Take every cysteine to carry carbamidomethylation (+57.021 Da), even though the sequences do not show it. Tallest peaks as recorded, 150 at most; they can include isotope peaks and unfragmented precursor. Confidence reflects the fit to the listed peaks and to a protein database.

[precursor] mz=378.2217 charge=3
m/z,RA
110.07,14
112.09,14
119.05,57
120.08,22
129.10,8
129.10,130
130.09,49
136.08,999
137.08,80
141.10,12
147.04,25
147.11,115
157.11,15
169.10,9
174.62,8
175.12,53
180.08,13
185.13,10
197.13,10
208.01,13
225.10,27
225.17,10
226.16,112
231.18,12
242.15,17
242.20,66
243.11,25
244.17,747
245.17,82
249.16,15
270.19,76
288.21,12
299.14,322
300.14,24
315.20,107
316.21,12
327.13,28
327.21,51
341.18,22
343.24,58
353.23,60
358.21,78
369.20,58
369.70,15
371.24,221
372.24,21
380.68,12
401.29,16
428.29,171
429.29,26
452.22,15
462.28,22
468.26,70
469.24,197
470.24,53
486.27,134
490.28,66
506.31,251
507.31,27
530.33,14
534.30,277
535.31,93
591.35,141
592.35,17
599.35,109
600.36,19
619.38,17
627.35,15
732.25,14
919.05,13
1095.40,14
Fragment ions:
y1: 147.11
y2: 244.17
y3: 358.21
y4: 486.27
y5: 599.35
b2: 270.19
b3: 371.24
b4: 534.30
y1-18: 129.10
y1-17: 130.09
y2-18: 226.16
y3-17: 341.18
y4-18: 468.26
y4-17: 469.24
b3-18: 353.23
a2: 242.20
a3: 343.24
a4: 506.31
int LQ: 242.15
int QN: 243.11
R-17 immonium: 112.09
Y immonium: 136.08
Y immonium 13C: 137.08
y2 13C: 245.17
b3 13C: 372.24
y4-17 13C: 470.24
a4 13C: 507.31
b4 13C: 535.31
y5 13C: 600.36
Rank 1: RITYLQNPK
Reliability: very high
Modifications: none; Chemical formula: C51H85N15O14; Precursor error: +2.8 ppm; Intensity explained: 73%; Backbone bonds with an ion: 7 of 8; Protein: Alpha-(1,6)-fucosyltransferase (FUT8, Q9BYC5); Species: Homo sapiens; Order not fixed by the main ion series: R1-I2

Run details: Organism of origin: Homo sapiens. Protease: trypsin. Precursors were fragmented using HCD.